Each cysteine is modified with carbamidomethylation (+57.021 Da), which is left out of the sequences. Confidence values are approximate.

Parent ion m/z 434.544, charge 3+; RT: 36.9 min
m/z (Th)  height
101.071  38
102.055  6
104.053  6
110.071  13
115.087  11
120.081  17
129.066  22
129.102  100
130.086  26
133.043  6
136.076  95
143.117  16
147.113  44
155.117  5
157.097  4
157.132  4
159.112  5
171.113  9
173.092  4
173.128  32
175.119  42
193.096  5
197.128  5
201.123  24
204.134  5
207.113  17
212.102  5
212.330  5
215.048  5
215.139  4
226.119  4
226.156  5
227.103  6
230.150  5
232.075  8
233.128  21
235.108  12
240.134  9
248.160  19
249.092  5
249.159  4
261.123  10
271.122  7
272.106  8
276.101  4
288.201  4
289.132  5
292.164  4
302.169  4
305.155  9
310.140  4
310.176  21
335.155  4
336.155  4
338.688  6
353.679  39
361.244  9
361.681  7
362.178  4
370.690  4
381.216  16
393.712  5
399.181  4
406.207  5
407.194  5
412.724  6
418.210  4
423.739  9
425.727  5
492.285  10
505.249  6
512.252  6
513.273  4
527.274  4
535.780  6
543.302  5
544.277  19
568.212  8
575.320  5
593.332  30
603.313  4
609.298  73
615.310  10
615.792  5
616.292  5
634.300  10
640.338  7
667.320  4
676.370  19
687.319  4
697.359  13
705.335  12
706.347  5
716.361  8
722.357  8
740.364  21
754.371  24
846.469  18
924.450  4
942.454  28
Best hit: ACKPETAYAYK
Conf.: very high
Runners-up: -
Mods: only the fixed ones
Chemical formula: C58H88N14O18S
Monoisotopic mass: 1300.6122 Da
Share of listed intensity explained: 33%
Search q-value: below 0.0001
Neutral mass: 1300.610 Da
Stretches of unproven order: P4-E5
Peak annotations:
147.113: y1
310.176: y2
381.216: y3
544.277: y4
615.310: y5
716.361: y6
942.454: y8
535.780: y9^2+
615.792: y10^2+
232.075: b2
687.319: b6
129.102: y1-H2O
130.086: y1-NH3
292.164: y2-H2O
924.450: y8-H2O
335.155: b6-H2O^2+
336.155: int TAY
407.194: int TAYA
102.055: imm. E
133.043: imm. C(cam)
136.076: imm. Y
616.292: y10^2+ M+1
Further peaks fit a co-eluting peptide: GAM[Oxidation]TMLTK, 2+, precursor 434.72. Ions: b2 129.066, y2 248.160, b3 276.101, y3 361.244, y4 492.285, y5 593.332, y6 740.364

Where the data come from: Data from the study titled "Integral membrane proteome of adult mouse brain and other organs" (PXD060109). Sampled organism(s): Mus musculus. Sample conditions: genotype: wild type; material: lung; extract: integral membrane fraction (carbonate-extracted); time: adult. The protein sample was treated with trypsin for digestion.